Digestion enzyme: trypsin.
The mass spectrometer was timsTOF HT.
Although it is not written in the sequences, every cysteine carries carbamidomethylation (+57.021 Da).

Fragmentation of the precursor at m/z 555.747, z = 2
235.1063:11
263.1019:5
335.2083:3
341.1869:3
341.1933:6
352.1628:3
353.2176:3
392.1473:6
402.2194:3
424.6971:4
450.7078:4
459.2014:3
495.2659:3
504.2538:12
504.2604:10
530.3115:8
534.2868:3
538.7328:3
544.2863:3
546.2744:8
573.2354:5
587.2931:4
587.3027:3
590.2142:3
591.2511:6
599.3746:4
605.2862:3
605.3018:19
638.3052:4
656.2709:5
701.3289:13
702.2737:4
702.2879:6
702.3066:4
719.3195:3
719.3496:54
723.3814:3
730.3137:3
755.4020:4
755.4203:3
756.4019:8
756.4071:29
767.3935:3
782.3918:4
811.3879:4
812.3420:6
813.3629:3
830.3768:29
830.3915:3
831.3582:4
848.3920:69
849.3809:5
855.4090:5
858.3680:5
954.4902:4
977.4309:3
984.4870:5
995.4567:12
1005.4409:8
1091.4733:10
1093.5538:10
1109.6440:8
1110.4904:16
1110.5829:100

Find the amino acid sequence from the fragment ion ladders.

A neutral mass of 1109.479 Da follows from the precursor at m/z 555.747 with charge 2+.

y series, read from the C-terminus, starting from water plus a proton (19.018):
y? 341.1933: +322.1755 = a stretch that the mass alone does not identify
y? 504.2538: +163.0605 = Y
y? 605.3018: +101.0480 = T
y? 719.3496: +114.0478 = N
y? 848.3920: +129.0424 = E
y? 995.4567: +147.0647 = F
Remaining mass between the last y ion and MH+: 115.03 = D

The b ions, taken from the N-terminus, build up from a proton (1.007):
b2 263.1019: +262.0946 = a gap that could be D + F, or M + M
b3 392.1473: +129.0454 = E

These singly charged ions give only part of the sequence: DFENTY[322.1755].

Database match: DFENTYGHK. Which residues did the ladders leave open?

Gap 322.1755 -> GHK (322.175)
Peptide mass: 1109.478 Da (calculated).

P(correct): 0.99
Assigned peaks:
y3 +GHK	341.1933
y4 +Y	504.2538
y5 +T	605.3018
y6 +N	719.3496
y7 +E	848.3920
y7^2+	424.6971
y8 +F	995.4567
b2 +DF	263.1019
b3 +E	392.1473
y5-H2O	587.2931
y6-H2O	701.3289
y7-H2O	830.3768
y7-NH3	831.3582
y8-H2O	977.4309
b5-NH3	590.2142
a2	235.1063
parent	1110.4904
int. TYGH	459.2014